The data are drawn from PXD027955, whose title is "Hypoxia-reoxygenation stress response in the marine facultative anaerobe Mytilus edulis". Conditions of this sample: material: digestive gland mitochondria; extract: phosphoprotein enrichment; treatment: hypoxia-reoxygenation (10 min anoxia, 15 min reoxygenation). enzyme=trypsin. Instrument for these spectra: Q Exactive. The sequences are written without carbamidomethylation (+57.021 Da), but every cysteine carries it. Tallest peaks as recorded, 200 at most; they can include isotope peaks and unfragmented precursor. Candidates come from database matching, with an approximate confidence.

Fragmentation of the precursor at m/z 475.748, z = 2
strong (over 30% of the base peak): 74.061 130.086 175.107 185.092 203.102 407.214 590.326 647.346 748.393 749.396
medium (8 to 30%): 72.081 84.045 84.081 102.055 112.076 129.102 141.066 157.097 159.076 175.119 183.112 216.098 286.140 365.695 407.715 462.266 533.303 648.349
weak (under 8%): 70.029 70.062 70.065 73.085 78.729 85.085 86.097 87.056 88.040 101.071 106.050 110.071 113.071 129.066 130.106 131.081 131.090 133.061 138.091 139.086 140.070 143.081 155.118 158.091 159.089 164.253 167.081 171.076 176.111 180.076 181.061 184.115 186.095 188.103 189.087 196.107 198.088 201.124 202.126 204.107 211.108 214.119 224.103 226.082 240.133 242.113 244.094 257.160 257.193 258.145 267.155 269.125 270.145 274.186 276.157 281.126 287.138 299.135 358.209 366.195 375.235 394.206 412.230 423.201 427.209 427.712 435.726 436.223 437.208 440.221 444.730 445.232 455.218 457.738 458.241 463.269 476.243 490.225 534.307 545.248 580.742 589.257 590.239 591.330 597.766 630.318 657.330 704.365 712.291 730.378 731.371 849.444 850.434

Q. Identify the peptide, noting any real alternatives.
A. TTTGGASTVR
ID confidence: confident
Not ruled out: n/a

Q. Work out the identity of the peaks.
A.
175.119 y1
274.186 y2
375.235 y3
462.266 y4
533.303 y5
267.155 y5^2
590.326 y6
647.346 y7
748.393 y8
849.444 y9
203.102 b2
158.091 y1-NH3
257.160 y2-NH3
358.209 y3-NH3
630.318 y7-NH3
730.378 y8-H2O
731.371 y8-NH3
365.695 y8-H2O^2
185.092 b2-H2O
286.140 b3-H2O
74.061 a1
175.107 a2
276.157 a3
101.071 GA-CO internal
129.066 GA internal
131.081 TG-CO internal
141.066 TG-H2O internal
159.076 TG internal
171.076 ST-H2O internal
183.112 TV-H2O internal
189.087 ST internal
198.088 TGG-H2O internal
201.124 TV internal
216.098 TGG internal
72.081 imm. V
73.085 imm. V 13C
176.111 a2 13C
184.115 TV-H2O internal 13C
186.095 b2-H2O 13C
202.126 TV internal 13C
204.107 b2 13C
366.195 y8-H2O^2 13C
463.269 y4 13C
534.307 y5 13C
591.330 y6 13C
648.349 y7 13C
749.396 y8 13C